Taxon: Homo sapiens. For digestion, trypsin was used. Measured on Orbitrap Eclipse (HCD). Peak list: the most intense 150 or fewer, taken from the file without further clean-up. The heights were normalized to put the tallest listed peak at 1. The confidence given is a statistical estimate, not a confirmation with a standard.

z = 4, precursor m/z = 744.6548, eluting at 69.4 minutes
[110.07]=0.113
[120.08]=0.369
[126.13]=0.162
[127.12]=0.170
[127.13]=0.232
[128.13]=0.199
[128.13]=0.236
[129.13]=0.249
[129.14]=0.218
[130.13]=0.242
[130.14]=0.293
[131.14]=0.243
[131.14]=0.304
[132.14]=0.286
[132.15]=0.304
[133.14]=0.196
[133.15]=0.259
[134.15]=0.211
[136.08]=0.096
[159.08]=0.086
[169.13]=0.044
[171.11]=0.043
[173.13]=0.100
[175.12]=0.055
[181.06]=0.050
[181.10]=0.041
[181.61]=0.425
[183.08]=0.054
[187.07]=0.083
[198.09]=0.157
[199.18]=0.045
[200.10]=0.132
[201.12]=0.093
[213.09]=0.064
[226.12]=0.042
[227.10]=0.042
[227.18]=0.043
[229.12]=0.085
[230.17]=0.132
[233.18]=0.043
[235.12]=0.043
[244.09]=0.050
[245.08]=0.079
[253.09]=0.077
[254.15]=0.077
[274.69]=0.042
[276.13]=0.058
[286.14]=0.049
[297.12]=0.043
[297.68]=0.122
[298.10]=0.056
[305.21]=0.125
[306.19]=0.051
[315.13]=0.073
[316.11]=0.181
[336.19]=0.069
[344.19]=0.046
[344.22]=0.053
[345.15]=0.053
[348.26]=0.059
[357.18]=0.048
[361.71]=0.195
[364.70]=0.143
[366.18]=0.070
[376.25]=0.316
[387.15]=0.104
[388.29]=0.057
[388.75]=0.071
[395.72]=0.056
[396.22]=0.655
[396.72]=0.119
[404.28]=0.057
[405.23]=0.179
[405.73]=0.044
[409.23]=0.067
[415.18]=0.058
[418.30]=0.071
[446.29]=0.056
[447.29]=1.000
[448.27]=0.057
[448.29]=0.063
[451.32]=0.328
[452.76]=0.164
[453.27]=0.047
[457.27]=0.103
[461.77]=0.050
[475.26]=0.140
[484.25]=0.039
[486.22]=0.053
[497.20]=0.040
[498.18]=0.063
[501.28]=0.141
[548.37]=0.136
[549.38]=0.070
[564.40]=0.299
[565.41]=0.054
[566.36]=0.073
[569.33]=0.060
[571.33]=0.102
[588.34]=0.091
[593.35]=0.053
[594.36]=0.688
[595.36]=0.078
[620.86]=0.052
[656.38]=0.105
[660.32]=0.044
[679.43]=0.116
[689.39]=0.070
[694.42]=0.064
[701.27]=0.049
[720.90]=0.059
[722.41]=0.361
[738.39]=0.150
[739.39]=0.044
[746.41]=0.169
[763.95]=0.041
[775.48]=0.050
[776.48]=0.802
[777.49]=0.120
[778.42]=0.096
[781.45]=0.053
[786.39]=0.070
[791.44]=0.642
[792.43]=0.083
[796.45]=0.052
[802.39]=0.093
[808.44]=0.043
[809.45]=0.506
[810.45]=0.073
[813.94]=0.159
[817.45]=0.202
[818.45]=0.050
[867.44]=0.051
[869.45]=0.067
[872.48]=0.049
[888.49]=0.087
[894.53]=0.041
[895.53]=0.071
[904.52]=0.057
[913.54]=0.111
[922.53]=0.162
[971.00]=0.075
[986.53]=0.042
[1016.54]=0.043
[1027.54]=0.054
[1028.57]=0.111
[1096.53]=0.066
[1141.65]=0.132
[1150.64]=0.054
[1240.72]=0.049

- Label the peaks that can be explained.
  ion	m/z
imm H	110.07
imm F	120.08
tag reporter	126.13
tag reporter	127.12
tag reporter	127.13
tag reporter	128.13
tag reporter	128.13
tag reporter	129.13
tag reporter	129.14
tag reporter	130.13
tag reporter	130.14
tag reporter	131.14
tag reporter	131.14
tag reporter	132.14
tag reporter	132.15
tag reporter	133.14
tag reporter	133.15
tag reporter	134.15
internal DA-CO	159.08
internal AV	171.11
internal SL-CO	173.13
internal DA	187.07
internal LL-CO	199.18
internal AQ	200.10
internal SL	201.12
internal PD	213.09
internal LL	227.18
internal LD	229.12
internal HP	235.12
internal DE	245.08
internal DH	253.09
internal FQ	276.13
internal ADE-H2O	298.10
whole tag	305.21
internal DAQ	315.13
internal ADE	316.11
a1	348.26
internal LDH	366.18
b1	376.25
internal ADEA	387.15
y4++	388.75
internal DEAV	415.18
b2	447.29
y5-H2O++	448.27
b2 isotope	448.29
y1	451.32
y5++	457.27
y2	564.40
y2 isotope	565.41
a3	566.36
y7++	571.33
b3	594.36
b3 isotope	595.36
y8++	620.86
y9++	656.38
y3	679.43
a4	694.42
y10++	720.90
b4	722.41
y4	776.48
y4 isotope	777.49
y11++	778.42
a5	781.45
b5-H2O	791.44
b5-H2O isotope	792.43
b5	809.45
b5 isotope	810.45
y12++	813.94
y13-NH3++	869.45
a6	894.53
y5-H2O	895.53
b6-H2O	904.52
y5	913.54
b6	922.53
y15++	971.00
y16++	1027.54
y6	1028.57
y7	1141.65
b8	1150.64
y8	1240.72

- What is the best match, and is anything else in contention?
  [+304.2071]-AAFQSLLDAQADEAVLDHPDLK[+304.2071], probability 0.99

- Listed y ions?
  y1, y2, y3, y4, y5, y6, y7, y8, y9, y10, y11, y12, y15 and y16.

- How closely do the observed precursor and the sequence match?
  Calculation gives m/z 744.6547, hence an error of +0.1 ppm.

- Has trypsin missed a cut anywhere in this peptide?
  Missed sites: 0.